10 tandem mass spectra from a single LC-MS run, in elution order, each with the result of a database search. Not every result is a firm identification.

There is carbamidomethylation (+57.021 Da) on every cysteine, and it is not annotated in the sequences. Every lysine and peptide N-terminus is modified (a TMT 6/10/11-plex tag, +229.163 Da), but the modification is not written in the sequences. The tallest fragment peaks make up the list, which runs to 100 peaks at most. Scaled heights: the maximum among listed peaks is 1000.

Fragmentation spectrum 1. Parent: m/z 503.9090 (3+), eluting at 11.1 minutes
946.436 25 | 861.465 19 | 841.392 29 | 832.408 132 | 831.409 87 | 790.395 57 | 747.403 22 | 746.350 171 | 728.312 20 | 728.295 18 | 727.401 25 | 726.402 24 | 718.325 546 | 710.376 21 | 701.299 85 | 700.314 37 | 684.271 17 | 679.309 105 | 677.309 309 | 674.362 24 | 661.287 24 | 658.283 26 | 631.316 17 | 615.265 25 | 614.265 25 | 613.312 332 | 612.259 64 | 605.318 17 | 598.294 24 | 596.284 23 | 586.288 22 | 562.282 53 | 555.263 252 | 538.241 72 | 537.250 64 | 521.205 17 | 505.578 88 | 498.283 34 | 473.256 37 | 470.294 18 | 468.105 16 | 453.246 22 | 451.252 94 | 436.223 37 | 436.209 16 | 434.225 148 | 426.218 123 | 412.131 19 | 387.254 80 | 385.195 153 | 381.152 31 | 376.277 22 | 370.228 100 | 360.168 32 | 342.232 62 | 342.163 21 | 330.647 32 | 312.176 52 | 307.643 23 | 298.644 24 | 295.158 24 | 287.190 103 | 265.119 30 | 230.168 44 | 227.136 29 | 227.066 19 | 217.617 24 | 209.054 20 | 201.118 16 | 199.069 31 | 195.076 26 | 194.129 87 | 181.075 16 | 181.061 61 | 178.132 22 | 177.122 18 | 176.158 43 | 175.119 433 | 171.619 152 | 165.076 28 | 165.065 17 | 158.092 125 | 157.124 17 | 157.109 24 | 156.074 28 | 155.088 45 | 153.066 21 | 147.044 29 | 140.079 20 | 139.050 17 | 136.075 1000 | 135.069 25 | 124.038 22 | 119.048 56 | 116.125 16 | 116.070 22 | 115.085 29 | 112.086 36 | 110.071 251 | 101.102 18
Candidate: GM[Oxidation]QDLYENHR selected as M+2
Confidence: almost certain
Fragment ions: {"136.075": "immonium Y", "718.325": "y5", "175.119": "y1", "613.312": "b4-CH4SO", "677.309": "b4", "555.263": "y4", "110.071": "immonium H", "434.225": "b2", "832.408": "y6 iso1", "158.092": "y1-NH3", "426.218": "y3", "287.190": "b1", "370.228": "b2-CH4SO", "831.409": "y6", "701.299": "y5-NH3", "538.241": "y4-NH3", "537.250": "y4-H2O", "790.395": "b5", "562.282": "b3", "312.176": "y2", "230.168": "cleaved tag", "700.314": "y5-H2O", "112.086": "immonium R-NH3", "498.283": "b3-CH4SO", "381.152": "int. ENH", "946.436": "y7", "157.109": "y1-H2O"}

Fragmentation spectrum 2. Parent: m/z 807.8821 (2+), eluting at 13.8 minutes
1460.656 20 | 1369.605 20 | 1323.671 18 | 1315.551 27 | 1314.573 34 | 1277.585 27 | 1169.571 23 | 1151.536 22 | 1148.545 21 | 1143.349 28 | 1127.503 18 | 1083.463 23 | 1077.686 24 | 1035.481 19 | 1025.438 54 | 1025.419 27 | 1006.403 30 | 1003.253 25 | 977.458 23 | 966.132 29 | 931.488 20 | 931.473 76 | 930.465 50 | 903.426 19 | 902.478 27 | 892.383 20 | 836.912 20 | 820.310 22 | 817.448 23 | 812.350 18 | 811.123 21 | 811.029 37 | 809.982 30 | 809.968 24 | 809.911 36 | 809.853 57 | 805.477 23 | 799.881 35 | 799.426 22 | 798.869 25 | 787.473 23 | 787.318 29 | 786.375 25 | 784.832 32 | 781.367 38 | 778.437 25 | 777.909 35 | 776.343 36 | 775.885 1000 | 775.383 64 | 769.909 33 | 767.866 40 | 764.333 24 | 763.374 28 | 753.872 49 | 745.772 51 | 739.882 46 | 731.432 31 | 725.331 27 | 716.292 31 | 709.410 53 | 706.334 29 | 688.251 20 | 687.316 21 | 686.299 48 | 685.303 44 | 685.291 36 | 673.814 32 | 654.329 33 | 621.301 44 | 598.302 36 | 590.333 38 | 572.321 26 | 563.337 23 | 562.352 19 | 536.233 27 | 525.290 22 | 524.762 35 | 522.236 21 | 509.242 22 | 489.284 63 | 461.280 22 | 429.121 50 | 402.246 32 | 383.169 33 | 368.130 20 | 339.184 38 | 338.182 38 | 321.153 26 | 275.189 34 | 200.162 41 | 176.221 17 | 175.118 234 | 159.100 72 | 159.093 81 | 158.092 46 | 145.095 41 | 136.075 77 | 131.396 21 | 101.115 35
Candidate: ATSTPAGDM[Oxidation]AEYR
Confidence: almost certain
Fragment ions: {"775.885": "precursor-CH4SO²⁺", "175.118": "y1", "136.075": "immonium Y", "489.284": "b3", "1025.438": "y9", "930.465": "b8", "158.092": "y1-NH3", "621.301": "y5-CH4SO", "685.303": "y5", "590.333": "b4", "338.182": "y2", "1314.573": "y12", "902.478": "a8", "1277.585": "b11", "321.153": "y2-NH3", "572.321": "b4-H2O", "798.869": "precursor-H2O²⁺", "1148.545": "b10"}

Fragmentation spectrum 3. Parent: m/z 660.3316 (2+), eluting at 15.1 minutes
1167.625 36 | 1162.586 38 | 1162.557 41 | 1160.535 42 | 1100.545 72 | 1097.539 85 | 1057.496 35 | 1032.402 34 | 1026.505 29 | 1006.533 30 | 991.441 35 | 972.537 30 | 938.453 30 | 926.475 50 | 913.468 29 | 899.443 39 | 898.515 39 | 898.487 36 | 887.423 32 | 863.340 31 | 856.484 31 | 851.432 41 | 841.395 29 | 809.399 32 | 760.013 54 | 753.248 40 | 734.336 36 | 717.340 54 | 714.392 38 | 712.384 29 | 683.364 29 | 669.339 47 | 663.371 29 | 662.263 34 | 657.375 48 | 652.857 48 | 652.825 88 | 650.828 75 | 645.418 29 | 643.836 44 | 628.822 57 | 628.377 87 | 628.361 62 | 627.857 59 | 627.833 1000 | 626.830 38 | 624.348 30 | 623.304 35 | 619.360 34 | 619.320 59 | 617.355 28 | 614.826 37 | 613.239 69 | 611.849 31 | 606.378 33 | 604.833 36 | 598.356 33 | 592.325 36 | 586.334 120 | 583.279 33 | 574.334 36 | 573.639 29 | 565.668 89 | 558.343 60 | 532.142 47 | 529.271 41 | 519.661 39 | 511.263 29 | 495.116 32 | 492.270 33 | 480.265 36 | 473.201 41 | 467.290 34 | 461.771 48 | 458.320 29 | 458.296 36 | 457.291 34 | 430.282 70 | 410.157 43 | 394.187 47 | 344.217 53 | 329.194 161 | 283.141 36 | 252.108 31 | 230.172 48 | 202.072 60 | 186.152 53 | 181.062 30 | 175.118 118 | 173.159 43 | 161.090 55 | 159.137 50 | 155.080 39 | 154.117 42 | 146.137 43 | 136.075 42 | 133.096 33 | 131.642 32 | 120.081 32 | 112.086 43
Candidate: NIEAGPDAM[Oxidation]R selected as M+1
Confidence: about even
Fragment ions: {"627.833": "precursor-CH4SO²⁺", "586.334": "b3", "175.118": "y1", "650.828": "precursor-H2O²⁺", "558.343": "a3", "344.217": "b1", "926.475": "b7", "657.375": "b4", "112.086": "immonium R-NH3", "714.392": "b5", "457.291": "b2"}

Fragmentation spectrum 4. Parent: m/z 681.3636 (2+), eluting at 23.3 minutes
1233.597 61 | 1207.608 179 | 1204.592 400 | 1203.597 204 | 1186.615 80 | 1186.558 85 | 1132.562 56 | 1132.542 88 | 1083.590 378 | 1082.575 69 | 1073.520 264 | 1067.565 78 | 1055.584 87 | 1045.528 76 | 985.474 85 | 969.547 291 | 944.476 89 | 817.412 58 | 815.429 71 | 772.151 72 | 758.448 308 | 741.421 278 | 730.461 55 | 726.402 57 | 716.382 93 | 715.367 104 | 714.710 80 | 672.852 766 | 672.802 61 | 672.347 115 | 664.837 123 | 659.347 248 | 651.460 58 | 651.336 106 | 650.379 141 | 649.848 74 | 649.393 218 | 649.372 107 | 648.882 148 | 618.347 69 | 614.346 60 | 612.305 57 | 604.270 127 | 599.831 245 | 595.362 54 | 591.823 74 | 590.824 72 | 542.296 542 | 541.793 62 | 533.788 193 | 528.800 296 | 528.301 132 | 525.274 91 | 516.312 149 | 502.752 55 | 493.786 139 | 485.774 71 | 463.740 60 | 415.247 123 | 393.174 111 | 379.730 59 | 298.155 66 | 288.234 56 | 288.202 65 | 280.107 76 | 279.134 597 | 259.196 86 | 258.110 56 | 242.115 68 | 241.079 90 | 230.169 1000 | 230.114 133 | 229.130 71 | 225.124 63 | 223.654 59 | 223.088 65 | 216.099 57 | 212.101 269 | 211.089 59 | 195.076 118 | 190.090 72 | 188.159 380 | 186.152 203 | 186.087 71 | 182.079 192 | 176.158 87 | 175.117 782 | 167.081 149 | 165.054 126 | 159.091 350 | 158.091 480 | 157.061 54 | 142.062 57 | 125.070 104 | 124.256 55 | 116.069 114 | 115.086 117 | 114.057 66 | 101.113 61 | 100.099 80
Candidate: GQWNTQELR selected as M+1
Confidence: highly likely
Fragment ions: {"230.169": "cleaved tag", "175.117": "y1", "672.852": "precursor-NH3²⁺ iso1", "158.091": "y1-NH3", "159.091": "immonium W", "1073.520": "b7", "415.247": "b2", "672.347": "precursor-NH3²⁺", "715.367": "b4", "944.476": "b6", "259.196": "a1", "1186.615": "b8", "1045.528": "a7", "288.202": "y2"}

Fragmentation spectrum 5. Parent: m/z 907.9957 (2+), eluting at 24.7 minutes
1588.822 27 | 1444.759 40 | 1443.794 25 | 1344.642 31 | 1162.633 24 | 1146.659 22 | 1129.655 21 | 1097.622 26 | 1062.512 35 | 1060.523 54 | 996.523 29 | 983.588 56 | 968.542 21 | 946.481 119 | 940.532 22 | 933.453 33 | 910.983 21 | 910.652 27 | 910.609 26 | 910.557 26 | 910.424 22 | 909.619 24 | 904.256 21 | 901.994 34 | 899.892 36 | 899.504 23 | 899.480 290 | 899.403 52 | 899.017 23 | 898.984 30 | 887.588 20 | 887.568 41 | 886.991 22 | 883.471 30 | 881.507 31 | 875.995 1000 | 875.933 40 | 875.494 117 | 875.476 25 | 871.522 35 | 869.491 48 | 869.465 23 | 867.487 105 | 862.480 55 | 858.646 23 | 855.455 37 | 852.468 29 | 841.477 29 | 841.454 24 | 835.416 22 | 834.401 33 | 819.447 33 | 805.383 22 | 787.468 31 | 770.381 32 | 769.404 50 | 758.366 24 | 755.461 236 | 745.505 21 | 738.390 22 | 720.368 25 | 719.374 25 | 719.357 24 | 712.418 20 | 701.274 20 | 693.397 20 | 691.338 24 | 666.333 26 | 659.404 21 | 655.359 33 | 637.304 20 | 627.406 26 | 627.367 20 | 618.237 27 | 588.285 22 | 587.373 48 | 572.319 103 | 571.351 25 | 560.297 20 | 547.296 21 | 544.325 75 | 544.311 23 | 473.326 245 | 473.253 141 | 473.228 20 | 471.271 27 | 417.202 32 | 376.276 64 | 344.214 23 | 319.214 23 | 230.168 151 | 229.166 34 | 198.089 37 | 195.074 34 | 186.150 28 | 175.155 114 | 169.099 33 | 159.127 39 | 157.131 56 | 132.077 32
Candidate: NEVM[Oxidation]NLNPANPK
Confidence: almost certain
Fragment ions: {"875.995": "precursor-CH4SO²⁺", "899.480": "precursor-NH3²⁺", "473.326": "y2", "755.461": "y5", "230.168": "cleaved tag", "473.253": "b2", "946.481": "b6", "572.319": "b3", "544.325": "a3", "376.276": "y1", "1060.523": "b7", "769.404": "b5-CH4SO", "869.491": "y6", "587.373": "y3", "655.359": "b4-CH4SO", "898.984": "precursor-H2O²⁺", "852.468": "y6-NH3", "996.523": "b7-CH4SO", "719.357": "b4", "344.214": "b1"}

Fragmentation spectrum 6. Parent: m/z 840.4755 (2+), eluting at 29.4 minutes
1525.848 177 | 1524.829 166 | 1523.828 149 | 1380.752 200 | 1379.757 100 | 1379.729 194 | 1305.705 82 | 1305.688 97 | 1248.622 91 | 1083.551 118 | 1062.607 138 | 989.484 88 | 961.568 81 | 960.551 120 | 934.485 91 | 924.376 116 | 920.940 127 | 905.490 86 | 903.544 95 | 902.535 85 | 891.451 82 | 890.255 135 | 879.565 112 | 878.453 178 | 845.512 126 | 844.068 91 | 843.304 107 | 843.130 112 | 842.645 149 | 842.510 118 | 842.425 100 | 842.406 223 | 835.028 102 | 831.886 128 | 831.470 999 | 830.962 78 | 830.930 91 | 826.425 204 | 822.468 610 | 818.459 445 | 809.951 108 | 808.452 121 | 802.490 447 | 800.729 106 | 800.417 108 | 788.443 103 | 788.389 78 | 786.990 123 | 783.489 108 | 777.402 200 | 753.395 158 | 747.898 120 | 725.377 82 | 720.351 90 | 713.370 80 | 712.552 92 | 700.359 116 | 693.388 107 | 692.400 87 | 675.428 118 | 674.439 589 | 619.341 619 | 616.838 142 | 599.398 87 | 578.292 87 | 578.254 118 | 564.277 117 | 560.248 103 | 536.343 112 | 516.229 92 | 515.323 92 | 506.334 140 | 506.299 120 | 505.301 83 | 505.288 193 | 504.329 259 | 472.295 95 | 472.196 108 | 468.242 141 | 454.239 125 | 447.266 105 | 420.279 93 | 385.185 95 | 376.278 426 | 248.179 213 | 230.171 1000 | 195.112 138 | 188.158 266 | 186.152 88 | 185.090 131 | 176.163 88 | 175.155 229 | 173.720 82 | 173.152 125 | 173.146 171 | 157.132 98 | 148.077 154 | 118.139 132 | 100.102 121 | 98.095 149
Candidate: AFGNTGTGAGLGAK
Confidence: almost certain
Fragment ions: {"230.171": "cleaved tag", "831.470": "precursor-H2O²⁺", "619.341": "b4", "674.439": "y5", "802.490": "y7", "376.278": "y1", "504.329": "y3", "777.402": "b6", "878.453": "b7", "616.838": "y12²⁺", "960.551": "y9", "1379.757": "y13", "903.544": "y8", "420.279": "a2", "989.484": "b9-NH3", "505.301": "b3"}

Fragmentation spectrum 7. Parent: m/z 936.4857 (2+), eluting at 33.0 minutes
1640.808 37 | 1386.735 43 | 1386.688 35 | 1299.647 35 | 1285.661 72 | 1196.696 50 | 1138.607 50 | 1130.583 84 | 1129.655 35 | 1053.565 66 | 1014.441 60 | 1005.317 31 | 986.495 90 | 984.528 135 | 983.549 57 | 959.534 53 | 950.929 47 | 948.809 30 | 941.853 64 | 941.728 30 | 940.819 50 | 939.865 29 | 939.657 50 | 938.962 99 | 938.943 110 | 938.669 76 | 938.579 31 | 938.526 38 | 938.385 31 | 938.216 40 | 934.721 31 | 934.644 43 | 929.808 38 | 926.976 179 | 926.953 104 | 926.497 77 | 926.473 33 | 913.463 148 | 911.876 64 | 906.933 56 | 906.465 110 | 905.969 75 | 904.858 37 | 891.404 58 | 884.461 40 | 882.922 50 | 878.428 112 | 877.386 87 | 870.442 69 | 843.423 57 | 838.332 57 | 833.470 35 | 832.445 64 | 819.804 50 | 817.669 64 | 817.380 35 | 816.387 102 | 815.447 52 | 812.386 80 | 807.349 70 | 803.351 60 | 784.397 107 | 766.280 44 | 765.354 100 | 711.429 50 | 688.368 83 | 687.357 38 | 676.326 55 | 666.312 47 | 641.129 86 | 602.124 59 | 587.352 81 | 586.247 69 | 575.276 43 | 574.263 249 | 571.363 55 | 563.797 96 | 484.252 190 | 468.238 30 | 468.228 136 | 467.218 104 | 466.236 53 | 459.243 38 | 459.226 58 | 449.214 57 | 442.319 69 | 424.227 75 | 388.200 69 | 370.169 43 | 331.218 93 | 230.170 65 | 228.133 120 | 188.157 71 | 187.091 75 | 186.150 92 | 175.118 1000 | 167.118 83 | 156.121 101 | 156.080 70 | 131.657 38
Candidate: NDDLEAVVQATPPDR selected as M+3
Confidence: almost certain
Fragment ions: {"175.118": "y1", "574.263": "b3", "484.252": "y4", "926.976": "precursor-NH3²⁺ iso1", "784.397": "y7", "467.218": "y4-NH3", "816.387": "b5", "986.495": "b7", "1053.565": "y10", "230.170": "cleaved tag", "466.236": "y4-H2O", "370.169": "y3-NH3", "459.243": "b2", "687.357": "b4", "926.473": "precursor-NH3²⁺"}

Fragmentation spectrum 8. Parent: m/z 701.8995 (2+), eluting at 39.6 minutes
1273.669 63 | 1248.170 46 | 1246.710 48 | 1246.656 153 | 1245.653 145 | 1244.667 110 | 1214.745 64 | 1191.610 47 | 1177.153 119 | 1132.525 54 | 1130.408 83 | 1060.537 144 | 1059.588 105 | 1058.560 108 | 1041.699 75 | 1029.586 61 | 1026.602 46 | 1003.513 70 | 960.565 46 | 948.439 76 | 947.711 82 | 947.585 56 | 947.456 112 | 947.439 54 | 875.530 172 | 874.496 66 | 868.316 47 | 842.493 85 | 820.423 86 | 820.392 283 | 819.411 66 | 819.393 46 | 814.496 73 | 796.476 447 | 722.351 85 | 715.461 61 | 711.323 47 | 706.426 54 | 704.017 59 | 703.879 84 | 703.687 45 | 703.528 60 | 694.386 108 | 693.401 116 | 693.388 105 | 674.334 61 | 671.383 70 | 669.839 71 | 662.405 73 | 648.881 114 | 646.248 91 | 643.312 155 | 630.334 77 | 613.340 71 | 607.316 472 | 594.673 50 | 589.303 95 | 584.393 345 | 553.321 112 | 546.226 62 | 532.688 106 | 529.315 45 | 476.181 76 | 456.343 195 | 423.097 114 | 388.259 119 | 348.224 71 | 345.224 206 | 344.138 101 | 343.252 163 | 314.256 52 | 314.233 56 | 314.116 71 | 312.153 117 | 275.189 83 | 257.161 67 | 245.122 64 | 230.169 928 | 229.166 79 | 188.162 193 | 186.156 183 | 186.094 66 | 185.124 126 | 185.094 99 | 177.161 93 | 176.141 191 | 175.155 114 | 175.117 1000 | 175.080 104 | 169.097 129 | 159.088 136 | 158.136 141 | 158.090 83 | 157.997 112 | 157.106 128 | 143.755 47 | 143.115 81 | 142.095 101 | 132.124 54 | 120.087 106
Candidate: IIQPDFDAVR
Confidence: almost certain
Fragment ions: {"175.117": "y1", "230.169": "cleaved tag", "607.316": "y5", "796.476": "b5", "584.393": "b3", "345.224": "y3", "456.343": "b2", "343.252": "b1", "1060.537": "y9", "157.106": "y1-H2O", "947.456": "y8", "1058.560": "b7", "693.388": "precursor-NH3²⁺", "589.303": "y5-H2O", "722.351": "y6", "158.090": "y1-NH3", "257.161": "y2-NH3", "819.393": "y7"}

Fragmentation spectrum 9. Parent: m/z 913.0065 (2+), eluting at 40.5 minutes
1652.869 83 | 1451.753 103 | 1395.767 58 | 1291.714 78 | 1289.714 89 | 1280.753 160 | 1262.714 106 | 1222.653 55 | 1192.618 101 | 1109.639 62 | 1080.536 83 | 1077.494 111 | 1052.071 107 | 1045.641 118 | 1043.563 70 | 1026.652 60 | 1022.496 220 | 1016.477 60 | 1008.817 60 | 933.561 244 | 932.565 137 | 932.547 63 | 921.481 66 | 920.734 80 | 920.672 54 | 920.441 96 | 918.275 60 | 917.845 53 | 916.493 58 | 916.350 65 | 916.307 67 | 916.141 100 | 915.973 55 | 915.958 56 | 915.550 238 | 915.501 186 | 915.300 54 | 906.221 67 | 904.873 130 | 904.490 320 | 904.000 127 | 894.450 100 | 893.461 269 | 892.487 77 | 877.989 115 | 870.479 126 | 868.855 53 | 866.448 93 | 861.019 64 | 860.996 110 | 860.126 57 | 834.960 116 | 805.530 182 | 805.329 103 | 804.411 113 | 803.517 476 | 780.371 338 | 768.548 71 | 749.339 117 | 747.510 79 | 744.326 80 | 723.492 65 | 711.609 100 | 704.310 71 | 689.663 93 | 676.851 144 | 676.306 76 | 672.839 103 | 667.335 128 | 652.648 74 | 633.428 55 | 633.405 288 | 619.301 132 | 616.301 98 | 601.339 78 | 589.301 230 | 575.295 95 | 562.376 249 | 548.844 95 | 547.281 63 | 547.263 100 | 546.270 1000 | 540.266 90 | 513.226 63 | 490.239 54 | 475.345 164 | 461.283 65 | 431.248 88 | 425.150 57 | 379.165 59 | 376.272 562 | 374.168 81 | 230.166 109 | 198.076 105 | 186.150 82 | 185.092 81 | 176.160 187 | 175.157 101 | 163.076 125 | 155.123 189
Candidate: SNDAYLEGLASVK
Confidence: almost certain
Fragment ions: {"546.270": "b3", "376.272": "y1", "803.517": "y6", "780.371": "b5", "904.490": "precursor-NH3²⁺", "633.405": "y4", "893.461": "b6", "562.376": "y3", "915.550": "y7-NH3", "1022.496": "b7", "475.345": "y2", "932.565": "y7", "904.000": "precursor-H2O²⁺", "1045.641": "y8", "1262.714": "y10-NH3", "1192.618": "b9", "431.248": "b2"}

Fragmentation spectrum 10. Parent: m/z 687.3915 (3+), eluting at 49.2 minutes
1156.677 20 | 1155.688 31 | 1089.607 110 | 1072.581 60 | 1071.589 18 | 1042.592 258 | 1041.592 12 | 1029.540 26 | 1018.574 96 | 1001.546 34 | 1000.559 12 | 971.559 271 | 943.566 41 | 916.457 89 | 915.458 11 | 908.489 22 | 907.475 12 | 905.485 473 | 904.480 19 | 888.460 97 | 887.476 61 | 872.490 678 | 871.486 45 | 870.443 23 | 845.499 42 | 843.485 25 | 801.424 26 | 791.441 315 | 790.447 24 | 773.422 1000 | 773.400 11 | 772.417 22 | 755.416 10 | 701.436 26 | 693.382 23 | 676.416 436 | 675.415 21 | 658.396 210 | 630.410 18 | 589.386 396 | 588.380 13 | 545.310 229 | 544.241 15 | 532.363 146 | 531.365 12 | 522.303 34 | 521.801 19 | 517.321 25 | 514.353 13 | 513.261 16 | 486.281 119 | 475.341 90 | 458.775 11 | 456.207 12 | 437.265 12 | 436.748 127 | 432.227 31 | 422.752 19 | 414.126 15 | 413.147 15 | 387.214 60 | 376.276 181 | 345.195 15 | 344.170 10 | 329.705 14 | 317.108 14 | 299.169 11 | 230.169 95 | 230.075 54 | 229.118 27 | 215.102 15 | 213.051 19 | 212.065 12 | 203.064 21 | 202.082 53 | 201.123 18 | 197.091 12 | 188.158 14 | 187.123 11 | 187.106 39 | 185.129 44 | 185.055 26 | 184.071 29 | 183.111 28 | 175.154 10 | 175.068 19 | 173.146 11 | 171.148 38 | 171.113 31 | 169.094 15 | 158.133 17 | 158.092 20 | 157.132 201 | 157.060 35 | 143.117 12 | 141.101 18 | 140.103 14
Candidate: SVGAWLGAAGQDRSVK
Confidence: less likely
Fragment ions: {"872.490": "y15²⁺", "971.559": "b8", "1042.592": "b9", "545.310": "y8²⁺", "376.276": "y1", "1089.607": "y8", "1018.574": "y7", "230.169": "cleaved tag", "475.341": "y2", "1072.581": "y8-NH3", "943.566": "y6-H2O", "1001.546": "y7-NH3", "701.436": "y4-NH3", "843.485": "b6", "1071.589": "y8-H2O", "1000.559": "y7-H2O"}

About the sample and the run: Sample conditions: organism: Haematococcus pluvialis; material: extracellular vesicles from culture medium; treatment: high light (350 µmol/m2/s) and sodium acetate (45 mM) stress; extract: exosome protein extraction kit, tryptic peptides; method: TMT labelling, HPLC fractionation, LC-MS/MS. Cleavage enzyme: trypsin.